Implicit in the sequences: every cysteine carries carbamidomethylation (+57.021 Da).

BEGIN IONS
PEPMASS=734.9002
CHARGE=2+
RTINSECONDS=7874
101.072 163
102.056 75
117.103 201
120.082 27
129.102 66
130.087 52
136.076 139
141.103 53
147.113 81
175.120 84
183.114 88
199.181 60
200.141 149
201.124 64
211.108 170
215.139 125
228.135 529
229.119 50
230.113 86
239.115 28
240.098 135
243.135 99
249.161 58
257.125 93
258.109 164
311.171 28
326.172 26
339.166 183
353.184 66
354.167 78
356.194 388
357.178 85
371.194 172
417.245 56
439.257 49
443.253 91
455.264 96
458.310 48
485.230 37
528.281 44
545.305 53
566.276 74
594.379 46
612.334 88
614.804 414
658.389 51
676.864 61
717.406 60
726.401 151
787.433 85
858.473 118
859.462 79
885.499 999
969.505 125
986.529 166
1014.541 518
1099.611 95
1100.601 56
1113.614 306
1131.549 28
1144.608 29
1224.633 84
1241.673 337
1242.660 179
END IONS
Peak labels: y1 175.120; y4 458.310; y6 717.406; y8 885.499; y8^2+ 443.253; y9 1014.541; y10 1113.614; y11 1241.673; b2 228.135; b3 356.194; b4 455.264; y11-NH3 1224.633; b2-NH3 211.108; b3-NH3 339.166; a2 200.141; int. VQ[Deamidated]-CO 201.124; int. VQ[Deamidated] 229.119; int. QQ 257.125; int. VQ[Deamidated]P 326.172; int. QVQ[Deamidated] 357.178; imm. Q 101.072
Sequence: VQQVQ[Deamidated]PAMQAVIR (prob. 0.99)
Mods: deamidation on Q5
Chemical formula: C63H109N19O19S
Monoisotopic mass: 1467.7868 Da
Precursor error: -0.6 ppm
Bonds covered: 7 of 12
Source protein: Protein Niban 2 (NIBAN2, Q96TA1)
Protein positions: 294-306
Neutral mass: 1467.786 Da
Order taken from the database: V1-Q2, P6-A7, M8-Q9, A10-I12

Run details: Derived from Homo sapiens. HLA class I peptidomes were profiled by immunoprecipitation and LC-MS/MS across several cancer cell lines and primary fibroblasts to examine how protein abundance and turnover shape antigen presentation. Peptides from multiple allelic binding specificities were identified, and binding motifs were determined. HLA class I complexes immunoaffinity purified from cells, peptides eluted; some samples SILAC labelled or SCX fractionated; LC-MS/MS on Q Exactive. The sample: material: cells; extract: HLA class I bound peptides (immunoprecipitation); fraction: SCX fraction 1. Fragmentation type: HCD.